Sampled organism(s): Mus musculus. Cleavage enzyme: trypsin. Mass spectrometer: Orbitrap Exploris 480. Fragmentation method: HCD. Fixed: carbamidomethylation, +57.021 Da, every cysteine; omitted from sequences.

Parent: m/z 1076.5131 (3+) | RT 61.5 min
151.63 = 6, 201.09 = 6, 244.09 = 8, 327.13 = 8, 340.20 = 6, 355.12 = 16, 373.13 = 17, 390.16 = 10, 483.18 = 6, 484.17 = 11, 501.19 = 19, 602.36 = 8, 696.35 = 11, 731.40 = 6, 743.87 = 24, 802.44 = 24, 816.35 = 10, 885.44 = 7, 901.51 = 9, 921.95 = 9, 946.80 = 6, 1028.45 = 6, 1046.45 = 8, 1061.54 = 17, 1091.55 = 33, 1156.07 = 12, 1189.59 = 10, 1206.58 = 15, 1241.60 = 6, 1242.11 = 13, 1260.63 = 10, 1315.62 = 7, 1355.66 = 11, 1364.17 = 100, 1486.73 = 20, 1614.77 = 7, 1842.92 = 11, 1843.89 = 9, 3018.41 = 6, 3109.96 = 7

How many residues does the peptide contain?
It contains 31 residues.

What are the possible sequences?
N(+0.98)GAEQPFATEPNKPMGAPEAQCVAESGVLAR (firm)

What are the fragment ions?
1364.17: y26 2+ | 1091.55: y21 2+ | 802.44: y8 | 743.87: y14 2+ | 1486.73: y14 | 501.19: b5 | 1061.54: y10 | 373.13: b4 | 355.12: b4-H2O | 1206.58: y23 2+ | 1242.11: y24 2+ | 1156.07: y22 2+ | 1355.66: y26-NH3 2+ | 1842.92: y18 | 484.17: b5-NH3 | 1189.59: y11 | 816.35: b8 | 1260.63: y12 | 921.95: y18 2+ | 901.51: y9 | 244.09: b3 | 602.36: y6 | 1046.45: b10 | 1315.62: y25 2+ | 1614.77: y16 | 731.40: y7 | 483.18: b5-H2O | 340.20: int PNK | 201.09: int AE | 1028.45: b10-H2O

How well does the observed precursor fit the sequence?
Computed m/z 1076.5080, giving +4.7 ppm error.

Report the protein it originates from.
Oxysterol-binding protein-related protein 11 (Osbpl11, Q8CI95), residues 313 to 343.